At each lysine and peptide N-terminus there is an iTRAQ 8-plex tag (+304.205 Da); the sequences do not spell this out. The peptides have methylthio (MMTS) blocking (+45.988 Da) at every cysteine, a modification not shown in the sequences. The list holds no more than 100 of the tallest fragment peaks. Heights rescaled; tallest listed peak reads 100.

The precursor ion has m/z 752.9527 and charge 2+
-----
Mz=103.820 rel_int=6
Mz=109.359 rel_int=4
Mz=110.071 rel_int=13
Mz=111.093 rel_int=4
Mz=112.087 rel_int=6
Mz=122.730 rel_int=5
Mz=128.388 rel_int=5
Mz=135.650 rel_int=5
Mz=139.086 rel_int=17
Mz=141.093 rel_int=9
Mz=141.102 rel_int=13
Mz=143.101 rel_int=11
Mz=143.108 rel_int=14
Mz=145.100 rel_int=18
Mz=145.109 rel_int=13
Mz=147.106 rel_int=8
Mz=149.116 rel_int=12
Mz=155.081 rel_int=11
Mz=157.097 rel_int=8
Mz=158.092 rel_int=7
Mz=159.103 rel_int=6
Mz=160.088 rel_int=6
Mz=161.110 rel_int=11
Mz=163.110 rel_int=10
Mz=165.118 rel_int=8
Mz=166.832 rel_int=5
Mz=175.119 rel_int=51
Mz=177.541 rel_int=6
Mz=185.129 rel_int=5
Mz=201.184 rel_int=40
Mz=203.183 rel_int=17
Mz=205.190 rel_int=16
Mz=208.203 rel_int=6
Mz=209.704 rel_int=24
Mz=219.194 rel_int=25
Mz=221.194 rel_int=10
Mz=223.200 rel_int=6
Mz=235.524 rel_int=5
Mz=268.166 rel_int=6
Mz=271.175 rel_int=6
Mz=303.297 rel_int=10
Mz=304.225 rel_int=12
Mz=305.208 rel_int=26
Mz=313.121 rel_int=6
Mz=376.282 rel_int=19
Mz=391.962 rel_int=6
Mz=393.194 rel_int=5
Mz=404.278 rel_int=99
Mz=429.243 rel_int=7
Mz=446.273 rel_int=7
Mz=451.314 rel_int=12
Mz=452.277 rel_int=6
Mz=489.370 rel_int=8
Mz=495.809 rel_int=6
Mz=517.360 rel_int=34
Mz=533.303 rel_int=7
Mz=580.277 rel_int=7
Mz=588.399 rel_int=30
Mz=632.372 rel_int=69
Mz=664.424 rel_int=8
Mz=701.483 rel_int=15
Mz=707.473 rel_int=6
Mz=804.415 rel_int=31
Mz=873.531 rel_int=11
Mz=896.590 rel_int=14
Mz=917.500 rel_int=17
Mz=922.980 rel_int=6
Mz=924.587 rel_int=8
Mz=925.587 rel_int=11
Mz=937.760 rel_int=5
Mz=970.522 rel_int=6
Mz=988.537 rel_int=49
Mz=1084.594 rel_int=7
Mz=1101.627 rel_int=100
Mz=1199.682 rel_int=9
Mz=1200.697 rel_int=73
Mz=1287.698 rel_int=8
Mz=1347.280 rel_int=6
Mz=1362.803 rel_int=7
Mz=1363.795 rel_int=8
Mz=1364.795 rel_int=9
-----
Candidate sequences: {"VIALGDVSGTIR": 0.99}
Mods: only the fixed ones | Theoretical neutral mass: 1503.8927 Da | Precursor error: -1.3 ppm | Intensity explained: 50% | Observed mass: 1503.891 Da | Order not shown by the fragments: G5-D6, G9-I11
Identified fragments:
  1101.627 y(11)
  404.278 b(1)
  632.372 y(6)
  175.119 y(1)
  988.537 y(10)
  517.360 b(2)
  804.415 y(8)
  588.399 b(3)
  305.208 tag ion
  376.282 a(1)
  917.500 y(9)
  701.483 b(4)
  873.531 b(6)
  1199.682 b(10)-H2O
  489.370 a(2)
  429.243 y(4)-NH3
  533.303 y(5)
  158.092 y(1)-NH3
  446.273 y(4)
  1084.594 y(11)-NH3
  271.175 y(2)-NH3
  112.087 imm R-NH3
  970.522 y(10)-H2O
  185.129 int IA

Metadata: The sample was prepared from Triticum aestivum. Proteins were cut into peptides with trypsin. Recorded on Q Exactive HF.